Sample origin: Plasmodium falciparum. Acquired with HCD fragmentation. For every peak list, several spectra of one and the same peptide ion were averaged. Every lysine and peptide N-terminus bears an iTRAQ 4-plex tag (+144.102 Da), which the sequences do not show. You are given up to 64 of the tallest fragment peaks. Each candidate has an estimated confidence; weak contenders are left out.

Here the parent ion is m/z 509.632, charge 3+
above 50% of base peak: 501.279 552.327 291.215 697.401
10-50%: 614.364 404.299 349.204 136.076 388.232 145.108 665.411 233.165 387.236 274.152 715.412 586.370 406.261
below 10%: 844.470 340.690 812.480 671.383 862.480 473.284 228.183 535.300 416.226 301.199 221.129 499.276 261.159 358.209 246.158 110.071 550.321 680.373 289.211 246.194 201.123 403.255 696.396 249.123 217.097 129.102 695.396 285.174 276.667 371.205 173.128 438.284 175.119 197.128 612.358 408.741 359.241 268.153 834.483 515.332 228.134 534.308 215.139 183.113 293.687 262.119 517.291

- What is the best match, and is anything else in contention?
  ELNITFIFNK
Conf.: firm
Next best: none in contention

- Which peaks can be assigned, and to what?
  y1 291.215, y3 552.327, y3^2 276.667, y4 665.411, y5 812.480, b1 274.152, b2 387.236, b3 501.279, b4 614.364, b5 715.412, b6 862.480, y2-NH3 388.232, y3-H2O 534.308, y3-NH3 535.300, y3-NH3^2 268.153, b5-H2O 697.401, b6-H2O 844.470, a1 246.158, a2 359.241, a3 473.284, a4 586.370, a6 834.483, IT-H2O internal 197.128, IT internal 215.139, TF-CO internal 221.129, LN internal 228.134, FI-CO internal 233.165, TF internal 249.123, FI internal 261.159, FN internal 262.119, whole tag 145.108

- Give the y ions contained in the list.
  y1, y3, y4 and y5.